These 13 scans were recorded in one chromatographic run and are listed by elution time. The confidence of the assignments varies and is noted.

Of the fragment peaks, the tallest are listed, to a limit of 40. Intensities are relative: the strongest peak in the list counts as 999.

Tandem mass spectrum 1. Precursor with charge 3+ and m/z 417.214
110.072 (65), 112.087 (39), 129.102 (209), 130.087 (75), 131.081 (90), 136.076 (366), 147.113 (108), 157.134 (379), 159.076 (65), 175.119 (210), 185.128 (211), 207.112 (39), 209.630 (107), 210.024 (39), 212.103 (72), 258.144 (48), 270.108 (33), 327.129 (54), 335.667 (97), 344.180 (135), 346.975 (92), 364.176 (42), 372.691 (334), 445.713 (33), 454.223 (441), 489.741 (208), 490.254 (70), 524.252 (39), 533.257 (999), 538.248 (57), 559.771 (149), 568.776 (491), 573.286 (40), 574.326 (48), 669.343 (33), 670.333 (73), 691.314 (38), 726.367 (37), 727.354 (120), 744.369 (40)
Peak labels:
175.12  y1 +R
209.63  y3++ +SR
344.18  y6++ +PGD
744.37  y7 +G
372.69  y7++
454.22  y8++ +Y
489.74  y9++ +A
533.26  y10++ +S
568.78  y11++ +A
185.13  b2 +LA
669.34  y6-H2O
670.33  y6-NH3
335.67  y6-NH3++
726.37  y7-H2O
727.35  y7-NH3
364.18  y7-NH3++
445.71  y8-NH3++
524.25  y10-H2O++
559.77  y11-H2O++
157.13  a2
131.08  internal AS-CO
159.08  internal AS
212.10  internal GPG
270.11  internal PGD
327.13  internal GPGD
112.09  imm R-NH3
136.08  imm Y
Best candidate: LASAYGPGDSRR
Assignment confidence: 0.99
Intensity explained: 84%
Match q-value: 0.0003
From protein: RagB/SusD domain protein (PBR_0182, D8DZX5)

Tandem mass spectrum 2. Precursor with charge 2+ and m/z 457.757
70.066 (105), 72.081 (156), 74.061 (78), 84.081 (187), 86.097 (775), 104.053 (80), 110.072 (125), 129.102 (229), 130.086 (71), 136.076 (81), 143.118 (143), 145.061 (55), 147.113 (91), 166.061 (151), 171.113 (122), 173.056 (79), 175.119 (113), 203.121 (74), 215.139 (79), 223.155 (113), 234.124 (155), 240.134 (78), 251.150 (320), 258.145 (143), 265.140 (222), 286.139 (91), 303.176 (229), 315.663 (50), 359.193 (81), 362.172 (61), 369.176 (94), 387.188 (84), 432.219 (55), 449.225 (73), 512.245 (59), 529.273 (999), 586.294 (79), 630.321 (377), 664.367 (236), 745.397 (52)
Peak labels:
147.11  y1 +K
664.37  y6
251.15  b2 +LH
129.10  y1-H2O
130.09  y1-NH3
223.16  a2
240.13  internal TVG-H2O
258.15  internal TVG
362.17  internal PYT
70.07  imm P
72.08  imm V
74.06  imm T
84.08  imm K-NH3
86.10  imm L/I
110.07  imm H
136.08  imm Y
Best candidate: LHPYTVGK
Assignment confidence: 0.90
Intensity explained: 44%
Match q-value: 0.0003
From protein: Alpha-L-fucosidase 2 (PBR_0490, D8DSZ6)

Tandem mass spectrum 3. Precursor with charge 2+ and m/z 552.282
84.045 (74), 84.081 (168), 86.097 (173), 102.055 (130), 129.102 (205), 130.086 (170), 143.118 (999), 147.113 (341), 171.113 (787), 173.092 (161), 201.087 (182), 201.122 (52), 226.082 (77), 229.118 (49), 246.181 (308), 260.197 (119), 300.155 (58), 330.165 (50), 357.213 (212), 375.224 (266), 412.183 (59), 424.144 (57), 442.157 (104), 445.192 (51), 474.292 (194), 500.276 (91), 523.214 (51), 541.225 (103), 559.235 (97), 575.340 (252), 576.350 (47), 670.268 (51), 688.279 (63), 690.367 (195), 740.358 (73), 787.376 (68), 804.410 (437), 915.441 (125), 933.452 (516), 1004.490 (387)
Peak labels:
147.11  y1 +K
246.18  y2 +V
375.22  y3 +E
474.29  y4 +V
575.34  y5 +T
690.37  y6 +D
804.41  y7 +N
933.45  y8 +E
1004.49  y9 +A
171.11  b2 +VA
300.16  b3 +E
129.10  y1-H2O
130.09  y1-NH3
357.21  y3-H2O
787.38  y7-NH3
915.44  y8-H2O
143.12  a2
173.09  internal AE-CO
201.09  internal AE
201.12  internal TV
229.12  internal VE
330.17  internal TVE
445.19  internal DTVE
84.05  imm E-H2O
84.08  imm K-NH3
102.06  imm E
Best candidate: VAENDTVEVK
Assignment confidence: 0.99
Intensity explained: 85%
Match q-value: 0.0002
From protein: Deoxyribose-phosphate aldolase (deoC, D8DXN3)

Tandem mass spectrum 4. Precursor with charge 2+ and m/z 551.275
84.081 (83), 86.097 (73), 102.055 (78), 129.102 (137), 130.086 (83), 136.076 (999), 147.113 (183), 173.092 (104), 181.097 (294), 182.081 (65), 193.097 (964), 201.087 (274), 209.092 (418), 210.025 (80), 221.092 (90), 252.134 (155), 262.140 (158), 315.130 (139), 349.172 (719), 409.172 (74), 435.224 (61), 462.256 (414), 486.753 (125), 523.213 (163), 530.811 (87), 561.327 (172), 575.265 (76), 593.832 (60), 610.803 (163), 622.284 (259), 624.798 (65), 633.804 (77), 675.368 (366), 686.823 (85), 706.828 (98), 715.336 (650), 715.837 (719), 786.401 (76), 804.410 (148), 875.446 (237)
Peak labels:
147.11  y1 +K
262.14  y2 +D
349.17  y3 +S
462.26  y4 +I
561.33  y5 +V
675.37  y6 +N
804.41  y7 +E
875.45  y8 +A
486.75  y9++ +P
129.10  y1-H2O
130.09  y1-NH3
786.40  y7-H2O
209.09  b2-H2O
409.17  b4-H2O
523.21  b5-H2O
622.28  b6-H2O
102.06  a1
173.09  internal AE-CO
201.09  internal AE
315.13  internal AEN
84.08  imm K-NH3
86.10  imm L/I
Best candidate: EPAENVISDK
Assignment confidence: 0.99
Intensity explained: 48%
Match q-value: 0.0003
From protein: DUF4468 domain-containing protein (PBR_0165, D8DYB2)

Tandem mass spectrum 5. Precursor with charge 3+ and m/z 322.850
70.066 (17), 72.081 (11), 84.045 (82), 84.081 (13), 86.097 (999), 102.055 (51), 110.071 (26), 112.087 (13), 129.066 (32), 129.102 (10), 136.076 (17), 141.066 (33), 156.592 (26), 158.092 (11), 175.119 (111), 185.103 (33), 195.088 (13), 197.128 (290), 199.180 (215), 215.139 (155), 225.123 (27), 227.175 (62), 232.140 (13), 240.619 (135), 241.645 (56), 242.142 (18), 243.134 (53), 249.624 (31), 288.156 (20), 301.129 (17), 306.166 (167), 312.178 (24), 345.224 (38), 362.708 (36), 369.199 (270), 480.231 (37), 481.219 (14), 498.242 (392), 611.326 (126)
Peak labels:
175.12  y1 +R
312.18  y2 +H
156.59  y2++
369.20  y3 +G
185.10  y3++
498.24  y4 +E
249.62  y4++
611.33  y5 +L
306.17  y5++
362.71  y6++ +L
242.14  y6+++
243.13  b2 +EL
158.09  y1-NH3
480.23  y4-H2O
481.22  y4-NH3
240.62  y4-H2O++
225.12  b2-H2O
102.06  a1
215.14  a2
195.09  internal GH
199.18  internal LL-CO
227.18  internal LL
84.05  imm E-H2O
86.10  imm L/I
110.07  imm H
112.09  imm R-NH3
Best candidate: ELLLEGHR
Assignment confidence: 0.99
Intensity explained: 85%
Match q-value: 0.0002
From protein: RagB/SusD domain protein (PBR_0102, D8E0Q2)

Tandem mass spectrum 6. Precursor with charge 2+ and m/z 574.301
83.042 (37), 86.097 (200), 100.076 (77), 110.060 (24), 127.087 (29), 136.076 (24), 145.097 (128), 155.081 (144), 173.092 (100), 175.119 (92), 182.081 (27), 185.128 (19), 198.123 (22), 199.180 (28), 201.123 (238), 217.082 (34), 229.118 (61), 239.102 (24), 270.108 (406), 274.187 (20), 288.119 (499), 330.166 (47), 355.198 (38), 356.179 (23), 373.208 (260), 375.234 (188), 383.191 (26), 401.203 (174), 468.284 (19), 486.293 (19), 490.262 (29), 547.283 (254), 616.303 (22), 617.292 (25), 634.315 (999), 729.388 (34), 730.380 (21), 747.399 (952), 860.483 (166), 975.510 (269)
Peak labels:
175.12  y1 +R
274.19  y2 +V
375.23  y3 +T
490.26  y4 +D
547.28  y5 +G
634.32  y6 +S
747.40  y7 +I
860.48  y8 +I
975.51  y9 +D
173.09  b2 +AT
288.12  b3 +D
401.20  b4 +I
616.30  y6-H2O
617.29  y6-NH3
729.39  y7-H2O
155.08  b2-H2O
270.11  b3-H2O
383.19  b4-H2O
145.10  a2
373.21  a4
201.12  internal IS
217.08  internal TD
229.12  internal DI
330.17  internal TDI
86.10  imm L/I
Best candidate: ATDIISGDTVR
Assignment confidence: 0.99
Intensity explained: 93%
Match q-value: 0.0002
From protein: Putative glycosyl hydrolase, family 13 (PBR_0338, D8DXY9)

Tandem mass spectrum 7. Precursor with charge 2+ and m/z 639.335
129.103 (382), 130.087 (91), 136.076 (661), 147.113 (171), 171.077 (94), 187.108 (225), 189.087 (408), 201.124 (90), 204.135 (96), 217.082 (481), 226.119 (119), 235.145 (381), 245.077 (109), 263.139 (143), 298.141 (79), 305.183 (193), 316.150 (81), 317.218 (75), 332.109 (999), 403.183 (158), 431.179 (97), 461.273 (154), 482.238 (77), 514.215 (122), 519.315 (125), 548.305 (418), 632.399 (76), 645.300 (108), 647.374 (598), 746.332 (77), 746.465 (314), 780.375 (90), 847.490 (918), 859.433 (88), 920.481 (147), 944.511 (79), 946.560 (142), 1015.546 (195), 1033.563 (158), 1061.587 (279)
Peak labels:
147.11  y1 +K
317.22  y3 +GL
461.27  y5 +GS
548.31  y6 +S
647.37  y7 +V
847.49  y9 +TV
946.56  y10 +V
1061.59  y11 +D
217.08  b2 +SE
332.11  b3 +D
431.18  b4 +V
129.10  y1-H2O
130.09  y1-NH3
514.22  b5-H2O
189.09  a2
403.18  a4
187.11  internal VS
201.12  internal VT
245.08  internal ED
298.14  internal DVT-H2O
316.15  internal DVT
Best candidate: SEDVTVVSGSGLK
Assignment confidence: 0.99
Intensity explained: 65%
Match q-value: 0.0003
From protein: Putative lipoprotein (PBR_1365, D8DUP2)

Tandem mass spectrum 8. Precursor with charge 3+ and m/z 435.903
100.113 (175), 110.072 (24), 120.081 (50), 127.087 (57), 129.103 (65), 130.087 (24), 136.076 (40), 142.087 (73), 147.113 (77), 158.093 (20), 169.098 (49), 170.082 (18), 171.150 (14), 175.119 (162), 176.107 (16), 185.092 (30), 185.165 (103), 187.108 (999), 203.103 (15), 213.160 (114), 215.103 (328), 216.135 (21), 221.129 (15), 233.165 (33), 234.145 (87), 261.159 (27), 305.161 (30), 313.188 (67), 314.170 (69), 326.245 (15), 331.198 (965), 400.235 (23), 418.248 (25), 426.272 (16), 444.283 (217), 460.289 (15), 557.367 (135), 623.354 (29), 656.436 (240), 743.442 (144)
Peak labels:
147.11  y1 +K
234.15  y2 +S
129.10  y1-H2O
130.09  y1-NH3
216.14  y2-H2O
110.07  imm H
120.08  imm F
Best candidate: KIFGHDIFNSK
Assignment confidence: 0.60

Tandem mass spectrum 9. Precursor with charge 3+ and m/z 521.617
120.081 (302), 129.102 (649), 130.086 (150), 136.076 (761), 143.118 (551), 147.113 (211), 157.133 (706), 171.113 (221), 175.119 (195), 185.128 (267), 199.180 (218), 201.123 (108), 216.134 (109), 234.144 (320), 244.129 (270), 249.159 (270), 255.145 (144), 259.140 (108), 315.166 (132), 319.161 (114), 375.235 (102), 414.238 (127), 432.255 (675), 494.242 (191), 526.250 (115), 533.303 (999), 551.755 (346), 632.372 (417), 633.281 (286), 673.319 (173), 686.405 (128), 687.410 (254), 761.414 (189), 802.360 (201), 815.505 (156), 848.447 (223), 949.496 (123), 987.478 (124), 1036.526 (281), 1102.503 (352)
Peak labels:
175.12  y1 +R
375.24  y3 +VT
432.26  y4 +G
533.30  y5 +T
632.37  y6 +V
761.41  y7 +E
848.45  y8 +S
949.50  y9 +T
1036.53  y10 +S
171.11  b2 +AV
315.17  b4 +SG
414.24  b5 +V
259.14  y2-NH3
143.12  a2
244.13  internal VSG
Best candidate: AVSGVISTSEVTGVTR
Assignment confidence: 0.99
Intensity explained: 41%
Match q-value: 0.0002
From protein: Putative lipoprotein (PBR_1964, D8DWD4)

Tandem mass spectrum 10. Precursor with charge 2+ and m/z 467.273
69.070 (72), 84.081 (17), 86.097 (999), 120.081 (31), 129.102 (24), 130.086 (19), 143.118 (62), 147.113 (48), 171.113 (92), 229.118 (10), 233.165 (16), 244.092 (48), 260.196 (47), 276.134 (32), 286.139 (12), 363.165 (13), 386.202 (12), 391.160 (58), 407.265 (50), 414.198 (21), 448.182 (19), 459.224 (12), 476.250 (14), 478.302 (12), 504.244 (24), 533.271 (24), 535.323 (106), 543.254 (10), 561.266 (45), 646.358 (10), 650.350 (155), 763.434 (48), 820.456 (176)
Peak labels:
147.11  y1 +K
260.20  y2 +I
407.27  y3 +F
478.30  y4 +A
535.32  y5 +G
650.35  y6 +D
763.43  y7 +I
820.46  y8 +G
171.11  b2 +IG
129.10  y1-H2O
130.09  y1-NH3
143.12  a2
229.12  internal ID
244.09  internal DGA
276.13  internal GAF
286.14  internal GID
391.16  internal DGAF
84.08  imm K-NH3
86.10  imm L/I
120.08  imm F
Best candidate: IGIDGAFIK
Assignment confidence: 0.99
Intensity explained: 88%
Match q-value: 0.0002
From protein: Acetate kinase (ackA, D8DU70)

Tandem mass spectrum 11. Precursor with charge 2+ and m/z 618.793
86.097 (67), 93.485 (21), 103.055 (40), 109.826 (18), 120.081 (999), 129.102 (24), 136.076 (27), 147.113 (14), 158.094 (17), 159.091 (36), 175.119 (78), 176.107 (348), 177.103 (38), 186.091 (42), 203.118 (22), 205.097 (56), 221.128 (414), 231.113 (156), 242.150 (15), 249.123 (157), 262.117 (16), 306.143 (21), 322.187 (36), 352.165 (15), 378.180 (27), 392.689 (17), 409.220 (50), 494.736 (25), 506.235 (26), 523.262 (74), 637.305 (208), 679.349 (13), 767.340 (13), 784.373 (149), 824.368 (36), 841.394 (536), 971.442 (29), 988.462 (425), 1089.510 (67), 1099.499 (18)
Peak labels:
175.12  y1 +R
322.19  y2 +F
409.22  y3 +S
523.26  y4 +N
637.31  y5 +N
784.37  y6 +F
392.69  y6++
841.39  y7 +G
988.46  y8 +F
494.74  y8++
1089.51  y9 +T
249.12  b2 +FT
158.09  y1-NH3
506.24  y4-NH3
767.34  y6-NH3
824.37  y7-NH3
971.44  y8-NH3
231.11  b2-H2O
378.18  b3-H2O
221.13  a2
177.10  internal FG-CO
205.10  internal FG
262.12  internal FN
306.14  internal TFG
352.17  internal FGF
120.08  imm F
Best candidate: FTFGFNNSFR
Assignment confidence: 0.99
Intensity explained: 84%
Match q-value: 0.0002
From protein: TonB-dependent receptor, plug (PBR_0363, D8DY14)

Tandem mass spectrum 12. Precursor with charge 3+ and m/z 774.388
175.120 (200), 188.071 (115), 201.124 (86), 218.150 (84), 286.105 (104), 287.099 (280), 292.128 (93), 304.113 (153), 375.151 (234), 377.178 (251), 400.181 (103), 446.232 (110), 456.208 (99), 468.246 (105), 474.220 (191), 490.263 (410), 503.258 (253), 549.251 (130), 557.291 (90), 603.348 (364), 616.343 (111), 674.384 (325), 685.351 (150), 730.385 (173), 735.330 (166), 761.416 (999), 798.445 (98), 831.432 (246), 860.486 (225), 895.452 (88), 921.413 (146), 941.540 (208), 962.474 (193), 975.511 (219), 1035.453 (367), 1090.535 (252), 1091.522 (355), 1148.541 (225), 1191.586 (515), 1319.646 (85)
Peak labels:
218.15  y2 +AK
446.23  y4 +NN
503.26  y5 +G
616.34  y6 +L
730.39  y7 +N
831.43  y8 +T
962.47  y9 +M
1091.52  y10 +E
201.12  b2 +LS
557.29  b6
685.35  b7 +Q
798.45  b8 +I
Best candidate: LSADAVQIMTTVEMTNLGNNAK
Assignment confidence: 0.99
Intensity explained: 23%
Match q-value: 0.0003
From protein: Transcription elongation factor GreA (greA, D8DXB7)
Probably co-isolated: TSDAVLDNWQTDDVSAILSDR, charge 3, m/z 774.36; its peaks: y1 175.12, b3 304.11, b4 375.15, y3 377.18, b5 474.22, y4 490.26, y5 603.35, y6 674.38, y7 761.42, y8 860.49, y9 975.51, y10 1090.54, y11 1191.59, y12 1319.65

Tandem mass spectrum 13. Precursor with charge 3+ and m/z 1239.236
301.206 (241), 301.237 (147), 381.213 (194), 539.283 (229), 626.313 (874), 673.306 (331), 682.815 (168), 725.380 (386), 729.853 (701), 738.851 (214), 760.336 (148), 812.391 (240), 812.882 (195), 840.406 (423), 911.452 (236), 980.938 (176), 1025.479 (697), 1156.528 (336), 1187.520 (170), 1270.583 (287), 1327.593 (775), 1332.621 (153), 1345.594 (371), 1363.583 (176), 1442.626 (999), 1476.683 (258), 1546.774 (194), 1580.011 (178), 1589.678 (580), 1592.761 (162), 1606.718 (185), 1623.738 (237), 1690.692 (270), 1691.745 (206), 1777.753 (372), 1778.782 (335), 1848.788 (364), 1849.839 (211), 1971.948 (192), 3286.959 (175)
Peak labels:
381.21  y3 +YAK
539.28  y5 +GT
626.31  y6 +S
725.38  y7 +V
840.41  y8 +D
911.45  y9 +A
1025.48  y10 +N
1156.53  y11 +M
1270.58  y12 +N
1327.59  y13 +G
1442.63  y14 +D
1589.68  y15 +F
1777.75  y17 +ST
1848.79  y18 +A
760.34  b8
1476.68  b15
1623.74  b16 +F
1187.52  b12-H2O
1345.59  b14-H2O
1606.72  b16-NH3
Best candidate: IGQDGSTTTSWAGTLFLMASTFDGNMNADVSGTYAK
Assignment confidence: 0.90
Intensity explained: 64%
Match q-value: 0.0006
From protein: Outer membrane protein (PBR_0331, D8DXY2)

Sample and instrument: Derived from Segatella baroniae B14. The peptides result from digestion with trypsin. Run on Q Exactive HF, fragmented with HCD.